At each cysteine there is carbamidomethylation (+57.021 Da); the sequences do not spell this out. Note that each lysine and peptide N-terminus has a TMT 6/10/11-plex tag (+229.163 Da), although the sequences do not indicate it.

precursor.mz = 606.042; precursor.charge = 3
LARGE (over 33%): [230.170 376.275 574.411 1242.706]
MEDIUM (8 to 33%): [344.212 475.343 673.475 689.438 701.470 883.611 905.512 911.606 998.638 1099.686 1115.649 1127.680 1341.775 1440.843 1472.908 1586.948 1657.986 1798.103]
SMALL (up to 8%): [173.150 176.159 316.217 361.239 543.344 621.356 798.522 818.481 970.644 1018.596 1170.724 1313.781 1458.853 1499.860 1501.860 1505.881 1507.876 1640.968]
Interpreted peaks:
| m/z | ion |
|---|---|
| 376.275 | y(1) +K |
| 475.343 | y(2) +V |
| 574.411 | y(3) +V |
| 689.438 | y(4) +D |
| 818.481 | y(5) +E |
| 905.512 | y(6) +S |
| 1018.596 | y(7) +L |
| 1115.649 | y(8) +P |
| 1472.908 | y(9) +K |
| 344.212 | b(1) +N |
| 701.470 | b(2) +K |
| 798.522 | b(3) +P |
| 911.606 | b(4) +L |
| 998.638 | b(5) +S |
| 1127.680 | b(6) +E |
| 1242.706 | b(7) +D |
| 1341.775 | b(8) +V |
| 1440.843 | b(9) +V |
| 316.217 | a(1) |
| 673.475 | a(2) |
| 883.611 | a(4) |
| 970.644 | a(5) |
| 1099.686 | a(6) |
| 1313.781 | a(8) |
| 230.170 | cleaved tag |
Best match: NKPLSEDVVK - 99%
Mods: only the fixed ones | Calculated mass: 1815.1074 Da | Explained intensity: 83% | Bonds covered: 9 of 9 | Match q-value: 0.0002 | Taxon: Staphylococcus aureus | Observed mass: 1815.104 Da | Order not fixed by the main ion series: none

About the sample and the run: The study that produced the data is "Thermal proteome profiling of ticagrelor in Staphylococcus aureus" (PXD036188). The sample was obtained from Staphylococcus aureus. Sample conditions: tmt mix: ticagrelor doses and temperatures (2D thermal proteome profiling). Digestion was done with trypsin. Mass spectrometer used: Q Exactive.